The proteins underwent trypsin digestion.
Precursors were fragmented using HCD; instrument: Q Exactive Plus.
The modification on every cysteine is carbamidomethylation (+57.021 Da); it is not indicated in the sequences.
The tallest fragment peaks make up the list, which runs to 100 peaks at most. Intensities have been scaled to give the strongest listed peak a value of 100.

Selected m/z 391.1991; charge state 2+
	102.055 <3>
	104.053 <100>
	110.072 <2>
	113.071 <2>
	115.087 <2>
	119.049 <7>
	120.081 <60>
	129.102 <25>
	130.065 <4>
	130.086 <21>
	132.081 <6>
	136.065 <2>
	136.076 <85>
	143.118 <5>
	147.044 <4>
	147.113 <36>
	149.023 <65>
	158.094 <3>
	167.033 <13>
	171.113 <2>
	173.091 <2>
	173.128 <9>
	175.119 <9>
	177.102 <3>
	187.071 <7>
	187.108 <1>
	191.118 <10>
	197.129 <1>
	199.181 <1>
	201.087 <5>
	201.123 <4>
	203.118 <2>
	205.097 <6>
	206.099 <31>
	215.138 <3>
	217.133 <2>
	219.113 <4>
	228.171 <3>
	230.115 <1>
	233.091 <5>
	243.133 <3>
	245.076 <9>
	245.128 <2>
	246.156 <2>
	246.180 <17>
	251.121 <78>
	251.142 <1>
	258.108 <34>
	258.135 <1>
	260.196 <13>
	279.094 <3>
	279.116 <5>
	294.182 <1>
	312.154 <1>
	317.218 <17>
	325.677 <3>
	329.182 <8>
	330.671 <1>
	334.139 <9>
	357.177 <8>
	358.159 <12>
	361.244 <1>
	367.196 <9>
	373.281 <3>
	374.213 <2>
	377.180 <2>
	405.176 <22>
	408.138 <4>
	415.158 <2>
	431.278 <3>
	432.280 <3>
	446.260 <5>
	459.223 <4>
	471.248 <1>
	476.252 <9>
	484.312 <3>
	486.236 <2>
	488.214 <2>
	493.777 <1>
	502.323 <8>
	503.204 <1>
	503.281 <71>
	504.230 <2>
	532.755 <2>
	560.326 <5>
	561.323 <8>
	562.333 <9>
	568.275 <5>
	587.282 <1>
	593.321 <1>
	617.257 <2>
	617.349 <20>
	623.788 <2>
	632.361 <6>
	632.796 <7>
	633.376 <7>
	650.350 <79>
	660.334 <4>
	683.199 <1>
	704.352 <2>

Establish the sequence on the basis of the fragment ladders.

With m/z 391.1991 and charge 2+, the precursor has a neutral mass of 780.384 Da.

Starting from water plus a proton (19.018), the y series reads from the C-terminus:
y1 147.113: +128.095 = K
y2 246.180: +99.067 = V
y3 317.218: +71.038 = A
y4 446.260: +129.042 = E
y5 503.281: +57.021 = G
y6 650.350: +147.069 = F
From the final y ion to the whole peptide (MH+): 131.04 = M

matched_peptide = MFGEAVK; calculated_mass = 780.384 Da.

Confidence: secure, 99%
Assignments: {"E immonium": 102.055, "M immonium": 104.053, "F immonium": 120.081, "y1-H2O+": 129.102, "y1-NH3+": 130.086, "AV-CO internal": 143.118, "y1+": 147.113, "AV internal": 171.113, "EA-CO internal": 173.091, "FG-CO internal": 177.102, "GE internal": 187.071, "EA internal": 201.087, "FG internal": 205.097, "y2-H2O+": 228.171, "y2+": 246.180, "a2+": 251.121, "GEA internal": 258.108, "b2+": 279.116, "y3+": 317.218, "y6++": 325.677, "FGE internal": 334.139, "GEAV internal": 357.177, "FGEA internal": 405.176, "y4+": 446.260, "y5+": 503.281, "y6+": 650.350}